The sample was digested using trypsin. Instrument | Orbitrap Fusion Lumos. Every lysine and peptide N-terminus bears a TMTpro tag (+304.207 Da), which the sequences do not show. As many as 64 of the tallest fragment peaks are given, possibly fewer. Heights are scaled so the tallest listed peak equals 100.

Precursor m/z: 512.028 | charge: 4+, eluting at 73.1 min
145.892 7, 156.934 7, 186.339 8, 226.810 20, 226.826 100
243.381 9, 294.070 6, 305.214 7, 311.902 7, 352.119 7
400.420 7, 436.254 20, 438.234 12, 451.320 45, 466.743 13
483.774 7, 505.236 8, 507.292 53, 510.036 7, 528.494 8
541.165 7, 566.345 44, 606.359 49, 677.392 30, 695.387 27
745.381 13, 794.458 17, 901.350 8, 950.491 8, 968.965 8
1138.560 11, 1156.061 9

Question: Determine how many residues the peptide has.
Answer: It contains 14 residues.

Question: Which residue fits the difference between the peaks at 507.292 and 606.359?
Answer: Observed 99.067, residue mass 99.068, matched to valine (V).

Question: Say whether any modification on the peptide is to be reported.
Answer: Modifications to report: none.

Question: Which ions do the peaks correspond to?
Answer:
451.320	y1 +K
566.345	y2 +D
695.387	y3 +E
794.458	y4 +V
436.254	b1 +M
507.292	b2 +A
606.359	b3 +V
677.392	b4 +A
950.491	b7 +ESG
1138.560	b9 +MG
305.214	tag ion

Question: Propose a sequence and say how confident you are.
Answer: MAVAESGMGIVEDK (prob. 99%)